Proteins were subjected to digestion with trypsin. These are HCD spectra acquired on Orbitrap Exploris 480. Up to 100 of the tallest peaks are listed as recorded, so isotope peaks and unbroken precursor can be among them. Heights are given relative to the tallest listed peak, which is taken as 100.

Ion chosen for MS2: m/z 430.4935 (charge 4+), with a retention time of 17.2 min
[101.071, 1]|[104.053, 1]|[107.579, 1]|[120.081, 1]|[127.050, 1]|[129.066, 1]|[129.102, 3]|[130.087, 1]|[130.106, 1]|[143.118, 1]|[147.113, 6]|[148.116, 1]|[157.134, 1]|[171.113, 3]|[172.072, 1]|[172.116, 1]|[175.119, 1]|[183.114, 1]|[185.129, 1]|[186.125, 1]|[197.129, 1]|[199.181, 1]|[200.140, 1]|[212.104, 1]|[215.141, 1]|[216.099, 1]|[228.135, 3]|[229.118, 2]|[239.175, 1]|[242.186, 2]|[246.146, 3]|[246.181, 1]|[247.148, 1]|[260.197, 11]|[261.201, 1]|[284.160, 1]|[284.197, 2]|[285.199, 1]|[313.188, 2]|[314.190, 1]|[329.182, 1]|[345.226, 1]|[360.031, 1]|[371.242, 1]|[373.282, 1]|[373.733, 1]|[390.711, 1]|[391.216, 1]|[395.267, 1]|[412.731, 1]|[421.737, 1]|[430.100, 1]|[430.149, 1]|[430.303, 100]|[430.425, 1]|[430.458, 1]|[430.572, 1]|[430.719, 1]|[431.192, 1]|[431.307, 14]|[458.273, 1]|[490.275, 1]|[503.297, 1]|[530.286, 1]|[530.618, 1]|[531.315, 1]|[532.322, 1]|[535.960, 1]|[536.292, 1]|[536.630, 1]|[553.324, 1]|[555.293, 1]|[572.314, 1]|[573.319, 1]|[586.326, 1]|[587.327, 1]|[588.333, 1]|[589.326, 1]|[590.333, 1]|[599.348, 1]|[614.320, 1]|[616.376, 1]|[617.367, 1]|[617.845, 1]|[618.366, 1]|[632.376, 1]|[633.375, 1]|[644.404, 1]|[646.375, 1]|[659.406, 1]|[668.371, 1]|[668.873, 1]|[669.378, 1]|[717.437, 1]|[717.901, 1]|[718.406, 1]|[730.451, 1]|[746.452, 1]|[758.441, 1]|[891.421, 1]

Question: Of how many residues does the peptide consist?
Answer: It has 15 residues.

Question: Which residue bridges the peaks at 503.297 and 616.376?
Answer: Measured gap 113.079 versus residue mass 113.084: a match to leucine or isoleucine (L/I).

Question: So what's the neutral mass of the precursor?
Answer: Taking the proton mass 1.00728 off the m/z and then multiplying by 4 gives 1717.945 Da.

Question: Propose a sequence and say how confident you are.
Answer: {"IGNVTEKDFVIKNNK": "firm, 99%"}

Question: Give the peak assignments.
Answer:
  147.11 y(1)+
  129.10 y(1)-H2O+
  171.11 b(2)+
  143.12 a(2)+
  130.09 y(1)-NH3+
  535.96 y(14)+++
  668.37 y(11)++
  616.38 y(5)+
  536.29 y(14)+++ 13C
  668.87 y(11)++ 13C
  717.90 y(12)++
  148.12 y(1)+ 13C
  718.41 y(12)++ 13C
  503.30 y(4)+
  614.32 b(6)+
  120.08 imm F
  617.85 y(10)++
  599.35 y(5)-NH3+
  669.38 y(11)++ 13C2
  130.11 y(1)-H2O+ 13C
  553.32 y(9)++
  536.63 y(14)+++ 13C2
  172.12 b(2)+ 13C